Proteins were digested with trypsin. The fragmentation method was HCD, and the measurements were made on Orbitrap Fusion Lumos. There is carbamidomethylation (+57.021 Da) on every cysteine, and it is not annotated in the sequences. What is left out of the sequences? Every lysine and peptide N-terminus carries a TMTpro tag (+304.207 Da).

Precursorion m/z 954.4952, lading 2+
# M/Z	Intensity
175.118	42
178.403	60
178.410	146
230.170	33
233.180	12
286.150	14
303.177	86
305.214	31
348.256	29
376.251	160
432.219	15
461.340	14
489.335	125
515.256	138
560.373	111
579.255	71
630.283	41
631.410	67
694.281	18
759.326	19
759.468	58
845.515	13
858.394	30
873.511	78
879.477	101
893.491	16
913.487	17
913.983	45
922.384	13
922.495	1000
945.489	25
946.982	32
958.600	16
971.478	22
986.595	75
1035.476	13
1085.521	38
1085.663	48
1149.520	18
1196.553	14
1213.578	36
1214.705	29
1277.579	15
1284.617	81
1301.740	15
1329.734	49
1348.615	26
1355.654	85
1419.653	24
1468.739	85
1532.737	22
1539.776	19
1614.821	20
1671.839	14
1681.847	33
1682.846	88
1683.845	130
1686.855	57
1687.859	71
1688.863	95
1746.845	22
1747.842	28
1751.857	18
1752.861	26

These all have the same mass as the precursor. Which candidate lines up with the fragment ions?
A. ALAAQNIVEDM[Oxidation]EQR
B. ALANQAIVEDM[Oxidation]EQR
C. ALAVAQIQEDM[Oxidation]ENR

Chosen: A (ALAAQNIVEDM[Oxidation]EQR). Series b and y, matched ions: 22 for A, 18 for B and 7 for C.

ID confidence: 0.99
Fragment annotation: y1 +R at 175.12, y2 +Q at 303.18, y3 +E at 432.22, y4 +M[Oxidation] at 579.26, y5 +D at 694.28, y7 +VE at 922.38, y8 +I at 1035.48, y9 +N at 1149.52, y10 +Q at 1277.58, y11 +A at 1348.62, y12 +A at 1419.65, y13 +L at 1532.74, b1 +A at 376.25, b2 +L at 489.34, b3 +A at 560.37, b4 +A at 631.41, b5 +Q at 759.47, b6 +N at 873.51, b7 +I at 986.60, b8 +V at 1085.66, b9 +E at 1214.71, b10 +D at 1329.73, y2-NH3 at 286.15, y4-CH4SO at 515.26, y6-CH4SO at 759.33, y7-CH4SO at 858.39, y8-CH4SO at 971.48, y9-CH4SO at 1085.52, y10-CH4SO at 1213.58, y10-H2O²⁺ at 630.28, y11-CH4SO at 1284.62, y12-CH4SO at 1355.65, y13-CH4SO at 1468.74, a1 at 348.26, a2 at 461.34, a6 at 845.52, a7 at 958.60, a10 at 1301.74, precursor-CH4SO²⁺ at 922.50, precursor-H2O²⁺ at 945.49, intact tag at 305.21